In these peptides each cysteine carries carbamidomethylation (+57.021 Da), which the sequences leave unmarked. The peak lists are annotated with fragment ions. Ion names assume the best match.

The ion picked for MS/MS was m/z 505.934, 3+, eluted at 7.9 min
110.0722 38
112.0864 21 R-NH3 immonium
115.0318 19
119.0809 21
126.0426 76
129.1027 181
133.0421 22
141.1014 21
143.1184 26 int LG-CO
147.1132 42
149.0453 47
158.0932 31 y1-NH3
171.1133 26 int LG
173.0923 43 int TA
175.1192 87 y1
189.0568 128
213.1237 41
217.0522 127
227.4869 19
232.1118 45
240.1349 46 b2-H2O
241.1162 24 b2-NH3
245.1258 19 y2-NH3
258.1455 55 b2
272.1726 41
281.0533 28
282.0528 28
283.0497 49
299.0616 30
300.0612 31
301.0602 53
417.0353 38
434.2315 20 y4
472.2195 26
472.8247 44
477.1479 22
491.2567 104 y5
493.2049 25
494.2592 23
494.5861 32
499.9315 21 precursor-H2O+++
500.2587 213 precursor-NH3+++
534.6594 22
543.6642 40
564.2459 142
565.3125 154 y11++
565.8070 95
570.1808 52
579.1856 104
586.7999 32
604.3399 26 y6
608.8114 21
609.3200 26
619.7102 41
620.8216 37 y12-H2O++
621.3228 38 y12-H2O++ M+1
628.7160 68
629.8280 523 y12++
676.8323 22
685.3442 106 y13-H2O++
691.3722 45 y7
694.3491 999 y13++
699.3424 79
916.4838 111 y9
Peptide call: KEEGRPQSLGTASR
Certainty: 0.99
Modifications: none; Formula: C61H106N22O23; Calculated mass: 1514.7801 Da; Bonds covered: 9 of 13; Source protein: Nuclear mitotic apparatus protein 1 (NUMA1, F1N7I5); Location: 1092-1105; Taxon: Bos taurus; Order not shown by the fragments: G4-R5, P6-Q7, T11-S13

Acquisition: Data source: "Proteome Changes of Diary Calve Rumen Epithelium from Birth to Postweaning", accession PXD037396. The origin of the sample is Bos taurus. The sample: strain: Holstein; material: rumen epithelium. The protease used was trypsin. MS instrument: Q Exactive HF | fragmentation: HCD.